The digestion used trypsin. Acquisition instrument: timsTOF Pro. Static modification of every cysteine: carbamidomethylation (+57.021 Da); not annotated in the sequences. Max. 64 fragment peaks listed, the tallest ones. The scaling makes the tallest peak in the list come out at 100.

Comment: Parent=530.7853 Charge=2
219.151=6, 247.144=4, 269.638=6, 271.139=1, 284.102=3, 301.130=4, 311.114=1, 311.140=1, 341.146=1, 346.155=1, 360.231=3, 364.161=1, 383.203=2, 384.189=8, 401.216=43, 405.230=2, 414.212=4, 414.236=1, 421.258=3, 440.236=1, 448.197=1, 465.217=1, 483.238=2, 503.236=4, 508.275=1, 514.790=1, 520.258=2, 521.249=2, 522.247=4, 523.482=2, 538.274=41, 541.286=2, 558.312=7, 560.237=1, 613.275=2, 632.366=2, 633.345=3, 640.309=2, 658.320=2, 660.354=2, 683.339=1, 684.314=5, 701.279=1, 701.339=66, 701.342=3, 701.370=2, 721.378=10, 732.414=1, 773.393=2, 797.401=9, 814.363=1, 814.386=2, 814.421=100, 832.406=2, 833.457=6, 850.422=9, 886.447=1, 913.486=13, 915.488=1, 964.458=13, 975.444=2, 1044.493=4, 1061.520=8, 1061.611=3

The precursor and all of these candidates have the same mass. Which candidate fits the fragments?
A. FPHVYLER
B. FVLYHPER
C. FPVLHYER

Chosen: B (FVLYHPER).

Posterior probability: 99%
Labelled peaks:
401.216  y3 +PER
538.274  y4 +H
269.638  y4²⁺
701.339  y5 +Y
814.421  y6 +L
913.486  y7 +V
247.144  b2 +FV
360.231  b3 +L
660.354  b5 +YH
886.447  b7 +PE
383.203  y3-H2O
384.189  y3-NH3
520.258  y4-H2O
521.249  y4-NH3
683.339  y5-H2O
684.314  y5-NH3
797.401  y6-NH3
219.151  a2
301.130  int. YH
346.155  int. HPE-H2O
364.161  int. HPE
414.212  int. LYH